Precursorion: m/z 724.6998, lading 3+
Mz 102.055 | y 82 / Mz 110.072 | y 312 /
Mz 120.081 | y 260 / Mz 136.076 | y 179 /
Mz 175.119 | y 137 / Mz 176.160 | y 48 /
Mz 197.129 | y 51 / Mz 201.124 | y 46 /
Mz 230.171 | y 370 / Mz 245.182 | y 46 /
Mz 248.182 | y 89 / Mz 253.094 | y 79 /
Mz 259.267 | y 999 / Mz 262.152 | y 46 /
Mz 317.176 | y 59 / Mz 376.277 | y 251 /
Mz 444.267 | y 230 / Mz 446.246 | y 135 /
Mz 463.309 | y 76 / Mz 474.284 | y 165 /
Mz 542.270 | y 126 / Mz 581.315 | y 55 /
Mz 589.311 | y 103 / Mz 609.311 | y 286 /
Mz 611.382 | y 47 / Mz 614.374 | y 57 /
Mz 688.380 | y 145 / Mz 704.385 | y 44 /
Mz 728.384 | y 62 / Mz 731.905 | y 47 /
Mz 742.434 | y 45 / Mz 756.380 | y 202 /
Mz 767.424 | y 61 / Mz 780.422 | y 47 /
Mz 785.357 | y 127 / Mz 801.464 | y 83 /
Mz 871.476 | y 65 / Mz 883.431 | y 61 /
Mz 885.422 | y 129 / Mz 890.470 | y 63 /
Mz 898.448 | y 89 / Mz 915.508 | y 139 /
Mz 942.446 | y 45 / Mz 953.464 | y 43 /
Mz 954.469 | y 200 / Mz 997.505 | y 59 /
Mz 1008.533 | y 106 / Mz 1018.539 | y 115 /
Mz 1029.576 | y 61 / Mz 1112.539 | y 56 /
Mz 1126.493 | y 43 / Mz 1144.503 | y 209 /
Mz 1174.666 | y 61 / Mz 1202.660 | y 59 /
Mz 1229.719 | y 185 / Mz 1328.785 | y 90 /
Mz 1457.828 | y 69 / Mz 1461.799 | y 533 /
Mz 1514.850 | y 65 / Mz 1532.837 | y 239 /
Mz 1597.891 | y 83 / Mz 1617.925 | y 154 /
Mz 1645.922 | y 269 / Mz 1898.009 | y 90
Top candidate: [TMT6plex]-SEYFEGSDLNLVDWLR
How sure: confident
Share of listed intensity explained: 33%; Backbone bonds with an ion: 12 of 15; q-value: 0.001; Observed mass: 2171.078 Da; Cleavage: one end was not made by the enzyme
Ion assignments: {"imm. E": 102.055, "imm. F": 120.081, "imm. Y": 136.076, "y1": 175.119, "intact tag": 230.171, "b2": 446.246, "y3": 474.284, "a3": 581.315, "y4": 589.311, "b3": 609.311, "y5": 688.380, "a4": 728.384, "b4": 756.380, "y6": 801.464, "b5": 885.422, "y7": 915.508, "b6": 942.446, "b8-H2O": 1126.493, "b8": 1144.503}

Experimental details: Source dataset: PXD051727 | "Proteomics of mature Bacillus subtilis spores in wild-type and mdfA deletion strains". The sample was taken from Bacillus subtilis PY79. Experimental condition: strain: PY79; material: mature spores; extract: high pH reversed-phase peptide fraction; fraction: 4. The peptides result from digestion with trypsin. The experiment used Orbitrap Fusion as its mass spectrometer.